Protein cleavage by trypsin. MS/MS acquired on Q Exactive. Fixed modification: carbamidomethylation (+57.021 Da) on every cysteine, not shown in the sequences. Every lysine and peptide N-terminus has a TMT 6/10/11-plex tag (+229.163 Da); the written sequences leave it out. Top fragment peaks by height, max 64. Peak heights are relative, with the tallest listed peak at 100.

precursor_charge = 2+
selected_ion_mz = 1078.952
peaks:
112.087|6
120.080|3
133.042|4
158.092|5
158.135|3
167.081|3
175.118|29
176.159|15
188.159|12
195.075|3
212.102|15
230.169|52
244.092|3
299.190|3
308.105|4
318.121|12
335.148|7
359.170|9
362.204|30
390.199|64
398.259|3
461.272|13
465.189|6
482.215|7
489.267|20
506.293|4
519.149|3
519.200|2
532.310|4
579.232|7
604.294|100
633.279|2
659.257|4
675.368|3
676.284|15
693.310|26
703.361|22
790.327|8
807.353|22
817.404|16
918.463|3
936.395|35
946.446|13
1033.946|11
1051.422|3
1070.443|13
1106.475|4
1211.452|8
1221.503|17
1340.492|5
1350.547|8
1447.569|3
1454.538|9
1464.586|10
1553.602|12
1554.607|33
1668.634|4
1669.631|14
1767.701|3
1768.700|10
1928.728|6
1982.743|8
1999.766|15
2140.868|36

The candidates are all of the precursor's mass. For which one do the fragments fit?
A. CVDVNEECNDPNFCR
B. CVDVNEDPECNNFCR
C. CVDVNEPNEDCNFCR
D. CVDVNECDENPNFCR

D = CVDVNECDENPNFCR.

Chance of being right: 99%
Peaks accounted for: 175.118 [y1 +R] | 335.148 [y2 +C] | 482.215 [y3 +F] | 693.310 [y5 +PN] | 807.353 [y6 +N] | 936.395 [y7 +E] | 1051.422 [y8 +D] | 1211.452 [y9 +C] | 1340.492 [y10 +E] | 1454.538 [y11 +N] | 1553.602 [y12 +V] | 1668.634 [y13 +D] | 1767.701 [y14 +V] | 390.199 [b1 +C] | 489.267 [b2 +V] | 604.294 [b3 +D] | 703.361 [b4 +V] | 817.404 [b5 +N] | 946.446 [b6 +E] | 1106.475 [b7 +C] | 1221.503 [b8 +D] | 1350.547 [b9 +E] | 1464.586 [b10 +N] | 158.092 [y1-NH3] | 318.121 [y2-NH3] | 465.189 [y3-NH3] | 579.232 [y4-NH3] | 676.284 [y5-NH3] | 790.327 [y6-NH3] | 1447.569 [b10-NH3] | 362.204 [a1] | 461.272 [a2] | 675.368 [a4] | 1070.443 [p-NH3^2+] | 212.102 [int. NP] | 244.092 [int. NE] | 308.105 [int. FC] | 359.170 [int. PNF] | 519.149 [int. NECD] | 519.200 [int. PNFC] | 112.087 [imm R-NH3] | 120.080 [imm F] | 133.042 [imm C(cam)] | 230.169 [tag ion]